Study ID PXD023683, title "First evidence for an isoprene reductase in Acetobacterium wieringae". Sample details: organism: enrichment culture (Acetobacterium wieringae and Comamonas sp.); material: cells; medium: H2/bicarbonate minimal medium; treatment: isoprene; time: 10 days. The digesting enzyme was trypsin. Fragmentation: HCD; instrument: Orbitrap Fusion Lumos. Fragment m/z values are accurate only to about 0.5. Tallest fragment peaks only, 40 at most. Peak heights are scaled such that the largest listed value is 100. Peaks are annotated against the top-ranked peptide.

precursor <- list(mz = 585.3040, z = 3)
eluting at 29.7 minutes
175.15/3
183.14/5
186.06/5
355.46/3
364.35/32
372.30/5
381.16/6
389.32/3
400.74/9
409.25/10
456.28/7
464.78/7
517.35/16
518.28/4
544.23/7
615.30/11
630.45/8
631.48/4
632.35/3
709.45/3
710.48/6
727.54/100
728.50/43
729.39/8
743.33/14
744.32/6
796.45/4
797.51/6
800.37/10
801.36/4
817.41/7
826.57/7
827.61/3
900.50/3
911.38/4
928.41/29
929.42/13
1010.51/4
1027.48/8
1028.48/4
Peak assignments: 175.15 (y1+) | 364.35 (y6++) | 381.16 (b3+) | 389.32 (y3+) | 400.74 (b7++) | 464.78 (b8++) | 517.35 (y4+) | 518.28 (y4+ 13C) | 544.23 (b4+) | 615.30 (b5+) | 630.45 (y5+) | 631.48 (y5+ 13C) | 709.45 (y6-H2O+) | 710.48 (y6-NH3+) | 727.54 (y6+) | 728.50 (y6+ 13C) | 743.33 (b6+) | 744.32 (b6+ 13C) | 800.37 (b7+) | 801.36 (b7+ 13C) | 826.57 (y7+) | 827.61 (y7+ 13C) | 911.38 (b8-NH3+) | 928.41 (b8+) | 929.42 (b8+ 13C) | 1010.51 (b9-NH3+) | 1027.48 (b9+) | 1028.48 (b9+ 13C)
Suggested sequence: NEHYAQGQVPLQTLR - secure
Theoretical neutral mass: 1752.8907 Da | Explained intensity: 85% | Cleavages seen: 11 of 14 | Measured neutral mass: 1752.890 Da | Order taken from the database: N1-H3, T13-L14